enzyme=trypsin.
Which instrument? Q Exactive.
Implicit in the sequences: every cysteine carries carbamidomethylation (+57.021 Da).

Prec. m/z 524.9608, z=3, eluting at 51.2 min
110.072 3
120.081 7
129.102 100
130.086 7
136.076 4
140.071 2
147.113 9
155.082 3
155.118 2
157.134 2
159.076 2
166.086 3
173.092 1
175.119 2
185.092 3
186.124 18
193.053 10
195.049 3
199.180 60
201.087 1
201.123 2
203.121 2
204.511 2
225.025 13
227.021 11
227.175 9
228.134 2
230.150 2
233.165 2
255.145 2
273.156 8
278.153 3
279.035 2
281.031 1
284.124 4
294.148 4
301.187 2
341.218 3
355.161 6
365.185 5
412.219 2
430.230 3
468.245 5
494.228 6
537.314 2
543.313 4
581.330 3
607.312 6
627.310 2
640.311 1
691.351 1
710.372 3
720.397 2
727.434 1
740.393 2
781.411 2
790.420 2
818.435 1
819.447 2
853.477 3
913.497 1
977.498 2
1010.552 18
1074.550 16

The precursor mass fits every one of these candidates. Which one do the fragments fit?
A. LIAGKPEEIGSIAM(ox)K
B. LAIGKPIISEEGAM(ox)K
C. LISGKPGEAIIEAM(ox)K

C. Ion types: b and y; matched: 4 for A, 3 for B and 10 for C.

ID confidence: 0.99
Fragment ions: y1-H2O (129.102) | y1-NH3 (130.086) | y1 (147.113) | a2 (199.180) | b2 (227.175) | y2-CH4SO (230.150) | SGK-H2O internal (255.145) | SGK internal (273.156) | PGE internal (284.124) | y2 (294.148) | y3-CH4SO (301.187) | PGEA internal (355.161) | y3 (365.185) | KPGE internal (412.219) | y4-CH4SO (430.230) | PGEAI internal (468.245) | y4 (494.228) | y5-CH4SO (543.313) | PGEAII internal (581.330) | y5 (607.312) | y6 (720.397) | y7-CH4SO (727.434) | b9 (853.477) | y9-CH4SO (913.497) | y9 (977.498) | y10-CH4SO (1010.552) | y10 (1074.550)